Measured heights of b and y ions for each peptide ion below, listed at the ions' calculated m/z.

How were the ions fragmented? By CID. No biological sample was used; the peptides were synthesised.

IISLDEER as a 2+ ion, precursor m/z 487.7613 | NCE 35
227.175[220] "b2"
304.162[10] "y2"
314.207[30] "b3"
374.677[20] "y6²⁺"
427.292[10] "b4"
431.219[20] "y7²⁺"
433.204[20] "y3"
548.231[80] "y4"
661.315[50] "y5"
748.347[999] "y6"
861.431[30] "y7"

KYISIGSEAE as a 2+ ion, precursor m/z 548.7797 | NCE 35
219.098[130] "y2"
292.166[30] "b2"
331.697[30] "b6²⁺"
348.140[40] "y3"
375.213[10] "b7²⁺"
405.250[500] "b3"
435.172[70] "y4"
439.735[60] "b8²⁺"
475.253[180] "b9²⁺"
492.282[719] "b4"
605.366[999] "b5"
662.387[100] "b6"
692.310[609] "y7"
749.419[150] "b7"
805.394[70] "y8"
878.462[390] "b8"
949.499[509] "b9"
968.457[20] "y9"

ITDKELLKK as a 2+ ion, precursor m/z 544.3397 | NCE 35
215.139[170] "b2"
229.634[20] "b4²⁺"
275.208[80] "y2"
294.155[20] "b5²⁺"
330.166[120] "b3"
379.760[100] "y6²⁺"
388.292[90] "y3"
437.274[579] "y7²⁺"
458.261[60] "b4"
471.287[70] "b8²⁺"
487.798[70] "y8²⁺"
501.376[180] "y4"
587.304[130] "b5"
630.419[250] "y5"
700.388[200] "b6"
758.513[310] "y6"
813.472[599] "b7"
873.540[999] "y7"
941.567[470] "b8"

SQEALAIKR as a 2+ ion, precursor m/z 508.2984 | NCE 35
175.119[210] "y1"
216.098[519] "b2"
244.171[30] "y4²⁺"
300.713[20] "y5²⁺"
303.214[200] "y2"
336.232[60] "y6²⁺"
345.140[240] "b3"
400.753[270] "y7²⁺"
416.298[450] "y3"
421.243[30] "b8²⁺"
464.782[140] "y8²⁺"
487.335[949] "y4"
529.262[90] "b5"
600.419[919] "y5"
671.456[769] "y6"
713.383[80] "b7"
800.499[999] "y7"
841.478[20] "b8"

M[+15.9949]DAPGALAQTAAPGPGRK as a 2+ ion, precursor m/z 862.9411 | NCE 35
263.070[10] "b2"
334.107[30] "b3"
457.288[30] "y4"
514.310[20] "y5"
583.836[20] "y12²⁺"
611.362[519] "y6"
619.354[10] "y13²⁺"
647.865[10] "y14²⁺"
672.302[20] "b7"
682.399[170] "y7"
696.391[420] "y15²⁺"
731.910[999] "y16²⁺"
743.339[30] "b8"
753.437[80] "y8"
789.888[40] "b17²⁺"
854.484[180] "y9"
972.445[20] "b10"
982.543[100] "y10"
1043.483[40] "b11"
1053.580[150] "y11"
1114.520[120] "b12"
1166.664[90] "y12"
1237.701[20] "y13"
1294.723[30] "y14"
1391.775[120] "y15"

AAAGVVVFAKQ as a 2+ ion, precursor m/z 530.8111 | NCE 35
214.119[20] "b3"
271.140[40] "b4"
275.171[130] "y2"
346.208[80] "y3"
370.208[210] "b5"
424.255[20] "y8²⁺"
457.777[110] "b10²⁺"
459.774[120] "y9²⁺"
469.277[390] "b6"
493.277[220] "y4"
495.293[40] "y10²⁺"
568.345[180] "b7"
592.345[220] "y5"
691.414[400] "y6"
715.414[140] "b8"
786.451[350] "b9"
790.482[30] "y7"
847.504[70] "y8"
914.546[999] "b10"
918.541[50] "y9"

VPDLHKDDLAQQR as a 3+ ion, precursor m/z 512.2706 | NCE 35
312.155[27] "b3"
403.214[27] "b7²⁺"
431.236[108] "y3"
460.727[135] "b8²⁺"
487.257[81] "y8²⁺"
502.273[162] "y4"
552.788[81] "b10²⁺"
555.786[162] "y9²⁺"
612.328[135] "y10²⁺"
615.357[108] "y5"
616.817[54] "b11²⁺"
669.842[648] "y11²⁺"
718.368[999] "y12²⁺"
730.384[54] "y6"
845.411[54] "y7"

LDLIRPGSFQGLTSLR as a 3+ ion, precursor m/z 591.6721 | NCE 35
229.118[60] "b2"
288.203[10] "y2"
342.202[70] "b3"
375.235[60] "y3"
383.235[10] "b7²⁺"
387.727[40] "y7²⁺"
455.286[40] "b4"
461.261[30] "y8²⁺"
476.283[200] "y4"
500.285[70] "b9²⁺"
564.314[340] "b10²⁺"
581.814[120] "y11²⁺"
611.388[130] "b5"
646.388[320] "y6"
649.367[130] "b12²⁺"
659.865[230] "y12²⁺"
699.891[90] "b13²⁺"
708.440[20] "b6"
716.407[240] "y13²⁺"
743.407[10] "b14²⁺"
765.462[20] "b7"
772.949[999] "y14²⁺"
774.447[80] "y7"
799.949[10] "b15²⁺"
830.462[190] "y15²⁺"
852.494[20] "b8"
999.562[40] "b9"

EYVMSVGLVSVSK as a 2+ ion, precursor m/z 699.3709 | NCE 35
234.145[60] "y2"
293.113[80] "b2"
333.213[70] "y3"
392.182[130] "b3"
394.747[10] "y8²⁺"
420.245[460] "y4"
503.784[30] "y10²⁺"
519.314[200] "y5"
523.222[60] "b4"
553.318[70] "y11²⁺"
610.254[90] "b5"
632.398[130] "y6"
634.850[60] "y12²⁺"
689.419[999] "y7"
709.323[40] "b6"
766.344[40] "b7"
788.488[260] "y8"
875.520[500] "y9"
879.428[80] "b8"
978.496[140] "b9"
1006.560[400] "y10"
1065.529[70] "b10"
1105.629[190] "y11"
1164.597[20] "b11"
1251.629[50] "b12"

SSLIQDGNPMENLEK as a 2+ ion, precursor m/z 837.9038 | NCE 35
276.155[30] "y2"
288.155[100] "b3"
389.239[50] "y3"
401.239[150] "b4"
487.734[10] "y8²⁺"
503.282[170] "y4"
516.245[10] "y9²⁺"
529.298[80] "b5"
632.325[120] "y5"
637.788[90] "y11²⁺"
644.325[130] "b6"
694.330[220] "y12²⁺"
701.346[30] "b7"
750.872[200] "y13²⁺"
763.365[30] "y6"
794.388[10] "y14²⁺"
815.389[270] "b8"
860.418[999] "y7"
974.461[140] "y8"
1031.483[470] "y9"
1043.483[60] "b10"
1146.510[659] "y10"
1172.525[120] "b11"
1274.568[559] "y11"
1286.568[70] "b12"
1387.652[60] "y12"
1399.652[100] "b13"
1528.695[150] "b14"

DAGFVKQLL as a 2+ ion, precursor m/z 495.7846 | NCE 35
187.071[100] "b2"
244.093[150] "b3"
245.186[140] "y2"
251.173[20] "y4²⁺"
373.245[150] "y3"
374.242[40] "y6²⁺"
391.161[589] "b4"
402.753[90] "y7²⁺"
430.237[689] "b8²⁺"
438.271[40] "y8²⁺"
490.230[30] "b5"
501.340[270] "y4"
600.408[879] "y5"
618.325[50] "b6"
746.383[410] "b7"
747.476[250] "y6"
804.498[290] "y7"
859.467[999] "b8"

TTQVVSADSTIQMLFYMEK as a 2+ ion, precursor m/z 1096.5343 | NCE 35
331.161[59] "b3"
407.196[235] "y3"
430.230[141] "b4"
529.298[235] "b5"
570.259[705] "y4"
601.801[47] "y9²⁺"
616.330[82] "b6"
652.325[71] "y10²⁺"
687.367[141] "b7"
695.841[35] "y11²⁺"
717.328[999] "y5"
753.354[106] "y12²⁺"
788.873[47] "y13²⁺"
802.394[200] "b8"
830.412[482] "y6"
832.389[188] "y14²⁺"
889.426[118] "b9"
931.457[270] "y16²⁺"
961.452[470] "y7"
990.474[118] "b10"
995.487[212] "y17²⁺"
1046.010[47] "y18²⁺"
1089.511[24] "y8"
1103.558[35] "b11"
1202.595[435] "y9"
1231.616[165] "b12"
1303.642[353] "y10"
1362.657[200] "b13"
1390.675[635] "y11"
1475.741[306] "b14"
1505.701[823] "y12"
1576.739[353] "y13"
1622.809[188] "b15"
1663.771[905] "y14"
1762.839[282] "y15"
1785.873[188] "b16"
1861.907[94] "y16"
1916.913[94] "b17"

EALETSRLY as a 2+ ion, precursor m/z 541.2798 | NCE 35
182.081[320] "y1"
201.087[90] "b2"
295.165[300] "y2"
314.171[80] "b3"
384.698[70] "y6²⁺"
394.201[80] "b7²⁺"
441.240[250] "y7²⁺"
443.214[120] "b4"
451.266[430] "y3"
476.759[20] "y8²⁺"
631.293[30] "b6"
639.346[999] "y5"
768.389[410] "y6"
787.394[180] "b7"
881.473[170] "y7"
900.479[360] "b8"

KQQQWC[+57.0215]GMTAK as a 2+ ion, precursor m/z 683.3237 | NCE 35
218.150[60] "y2"
257.161[100] "b2"
319.198[190] "y3"
334.149[20] "y6²⁺"
350.182[40] "b5²⁺"
385.219[80] "b3"
427.188[10] "y7²⁺"
450.238[80] "y4"
458.708[10] "b7²⁺"
491.218[30] "y8²⁺"
507.260[360] "y5"
513.278[40] "b4"
555.247[50] "y9²⁺"
574.752[30] "b9²⁺"
610.271[999] "b10²⁺"
619.276[240] "y10²⁺"
667.290[519] "y6"
699.357[70] "b5"
853.370[599] "y7"
859.388[100] "b6"
916.409[50] "b7"
981.428[340] "y8"
1047.450[170] "b8"
1109.487[579] "y9"
1148.498[150] "b9"
1219.535[240] "b10"
1237.545[310] "y10"